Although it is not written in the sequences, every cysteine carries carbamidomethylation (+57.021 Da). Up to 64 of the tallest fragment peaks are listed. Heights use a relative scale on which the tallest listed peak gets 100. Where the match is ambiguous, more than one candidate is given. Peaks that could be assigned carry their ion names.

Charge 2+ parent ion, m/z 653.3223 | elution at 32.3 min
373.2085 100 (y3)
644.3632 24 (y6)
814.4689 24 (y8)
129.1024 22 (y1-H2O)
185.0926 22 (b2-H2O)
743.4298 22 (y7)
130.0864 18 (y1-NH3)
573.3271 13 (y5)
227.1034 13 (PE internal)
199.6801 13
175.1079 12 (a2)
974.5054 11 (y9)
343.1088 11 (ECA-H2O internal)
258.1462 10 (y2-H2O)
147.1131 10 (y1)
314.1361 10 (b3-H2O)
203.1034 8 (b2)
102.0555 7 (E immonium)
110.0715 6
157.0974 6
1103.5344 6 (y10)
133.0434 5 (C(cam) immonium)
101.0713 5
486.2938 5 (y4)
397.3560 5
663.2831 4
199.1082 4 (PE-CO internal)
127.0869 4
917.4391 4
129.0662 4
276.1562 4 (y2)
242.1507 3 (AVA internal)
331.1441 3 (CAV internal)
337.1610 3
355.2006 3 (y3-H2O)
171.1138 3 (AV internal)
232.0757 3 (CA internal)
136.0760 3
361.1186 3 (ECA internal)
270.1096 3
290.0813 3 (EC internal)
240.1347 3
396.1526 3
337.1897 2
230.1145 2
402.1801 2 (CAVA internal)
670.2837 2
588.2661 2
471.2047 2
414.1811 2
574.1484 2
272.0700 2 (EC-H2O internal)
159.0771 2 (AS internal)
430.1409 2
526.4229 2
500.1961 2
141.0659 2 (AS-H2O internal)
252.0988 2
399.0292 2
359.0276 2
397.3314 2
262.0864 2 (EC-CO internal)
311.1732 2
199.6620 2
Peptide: TTECAVASIPEK
Probability: 99%
Other possibilities: n/a
Mods: only the fixed ones
Chemical formula: C54H92N14O21S
Precursor error: +1.4 ppm
Backbone bonds with an ion: 10 of 11
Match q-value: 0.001
Specificity: one end was not made by the enzyme
Stretches of unproven order: none

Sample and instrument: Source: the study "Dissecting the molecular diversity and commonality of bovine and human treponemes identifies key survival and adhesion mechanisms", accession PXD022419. Cell pellets lysed in SDS/DTT with heating and sonication, FASP digestion with trypsin, desalted; nanoLC on a 50 cm C18 column with a 90 min gradient; Q Exactive data-dependent top-10 HCD. Sample details: organism: Treponema phagedenis; material: cell pellet. Digestion was done with trypsin. The instrument used was Q Exactive.